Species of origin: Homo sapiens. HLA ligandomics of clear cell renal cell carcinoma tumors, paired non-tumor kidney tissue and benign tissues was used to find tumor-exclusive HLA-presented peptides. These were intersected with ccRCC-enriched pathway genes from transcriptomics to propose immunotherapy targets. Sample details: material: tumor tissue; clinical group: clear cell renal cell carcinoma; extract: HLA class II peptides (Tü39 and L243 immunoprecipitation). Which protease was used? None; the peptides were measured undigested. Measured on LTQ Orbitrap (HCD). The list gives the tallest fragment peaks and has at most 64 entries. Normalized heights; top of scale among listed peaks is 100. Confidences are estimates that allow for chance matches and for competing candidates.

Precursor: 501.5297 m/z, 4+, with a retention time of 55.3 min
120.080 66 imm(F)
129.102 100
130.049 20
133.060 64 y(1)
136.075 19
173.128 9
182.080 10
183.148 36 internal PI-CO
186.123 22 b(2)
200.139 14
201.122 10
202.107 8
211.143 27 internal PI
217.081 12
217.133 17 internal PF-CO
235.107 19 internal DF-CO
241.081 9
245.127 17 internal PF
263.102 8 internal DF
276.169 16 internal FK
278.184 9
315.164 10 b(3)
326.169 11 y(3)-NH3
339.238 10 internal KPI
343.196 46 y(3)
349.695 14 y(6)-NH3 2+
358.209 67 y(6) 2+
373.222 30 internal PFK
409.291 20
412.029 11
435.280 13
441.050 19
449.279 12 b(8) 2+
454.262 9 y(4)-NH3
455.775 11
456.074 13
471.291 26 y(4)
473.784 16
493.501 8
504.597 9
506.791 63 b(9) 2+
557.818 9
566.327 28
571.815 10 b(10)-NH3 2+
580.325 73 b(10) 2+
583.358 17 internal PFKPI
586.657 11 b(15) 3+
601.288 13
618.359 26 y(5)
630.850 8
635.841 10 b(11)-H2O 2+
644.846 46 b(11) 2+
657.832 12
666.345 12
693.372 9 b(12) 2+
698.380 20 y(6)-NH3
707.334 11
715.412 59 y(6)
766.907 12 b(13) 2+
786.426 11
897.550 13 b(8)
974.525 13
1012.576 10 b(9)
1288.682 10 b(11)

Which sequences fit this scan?
- GKEKKVNIDFEPFKPIN [99%]

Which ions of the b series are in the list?
b2, b3, b8, b9, b10, b11, b12, b13 and b15.

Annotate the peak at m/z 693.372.
Ion b(12) 2+ is the peak at m/z 693.372: the first 12 residues (GKEKKVNIDFEP), charge 2+.

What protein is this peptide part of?
Eukaryotic peptide chain release factor subunit 1 (ETF1, P62495), residues 105 to 121.

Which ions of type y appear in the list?
y1, y3, y4, y5 and y6.